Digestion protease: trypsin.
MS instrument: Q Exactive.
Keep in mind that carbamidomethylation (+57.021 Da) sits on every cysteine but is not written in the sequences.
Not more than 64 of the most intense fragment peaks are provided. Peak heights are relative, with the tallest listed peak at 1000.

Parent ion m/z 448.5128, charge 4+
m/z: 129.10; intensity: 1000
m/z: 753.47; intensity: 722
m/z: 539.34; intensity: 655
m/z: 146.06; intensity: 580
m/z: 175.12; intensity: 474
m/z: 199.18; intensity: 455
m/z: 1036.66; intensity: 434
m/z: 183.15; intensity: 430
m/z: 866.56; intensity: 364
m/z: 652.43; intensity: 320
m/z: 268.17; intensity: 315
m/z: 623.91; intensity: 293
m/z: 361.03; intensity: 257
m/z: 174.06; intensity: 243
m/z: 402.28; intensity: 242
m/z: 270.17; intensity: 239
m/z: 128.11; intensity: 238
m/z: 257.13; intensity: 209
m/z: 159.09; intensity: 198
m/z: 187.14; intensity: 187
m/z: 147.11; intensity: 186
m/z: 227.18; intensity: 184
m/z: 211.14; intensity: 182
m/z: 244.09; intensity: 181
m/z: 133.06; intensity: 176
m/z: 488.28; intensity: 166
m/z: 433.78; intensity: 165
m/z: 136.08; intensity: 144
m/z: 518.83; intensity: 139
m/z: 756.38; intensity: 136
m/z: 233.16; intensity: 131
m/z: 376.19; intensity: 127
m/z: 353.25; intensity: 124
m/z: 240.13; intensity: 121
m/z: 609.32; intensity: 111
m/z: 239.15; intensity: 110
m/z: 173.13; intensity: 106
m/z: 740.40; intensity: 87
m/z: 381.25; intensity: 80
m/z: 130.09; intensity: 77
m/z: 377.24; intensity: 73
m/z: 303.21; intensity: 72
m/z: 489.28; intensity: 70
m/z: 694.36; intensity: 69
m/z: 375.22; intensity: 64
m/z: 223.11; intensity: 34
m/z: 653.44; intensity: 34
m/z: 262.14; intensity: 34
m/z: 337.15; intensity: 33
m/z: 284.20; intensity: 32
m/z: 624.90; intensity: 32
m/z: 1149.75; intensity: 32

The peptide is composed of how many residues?
Residue count: 15.

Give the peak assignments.
175.12  y1
303.21  y2
402.28  y3
539.34  y4
270.17  y4++
652.43  y5
753.47  y6
377.24  y6++
866.56  y7
433.78  y7++
1036.66  y9
518.83  y9++
1149.75  y10
623.91  y11++
174.06  b1
146.06  a1
183.15  int PL-CO
199.18  int LL-CO
211.14  int PL
227.18  int LL
244.09  int DQ
268.17  int PLG
284.20  int LGL
381.25  int PLGL

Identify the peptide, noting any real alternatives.
(+42.01)-MDQKPLGLLTIHVKR
Match probability: 0.99

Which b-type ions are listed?
b1.

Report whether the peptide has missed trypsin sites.
1, namely after K14.

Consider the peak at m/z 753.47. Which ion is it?
For m/z 753.47, the assignment is y6: the last 6 residues (TIHVKR), charge 1+.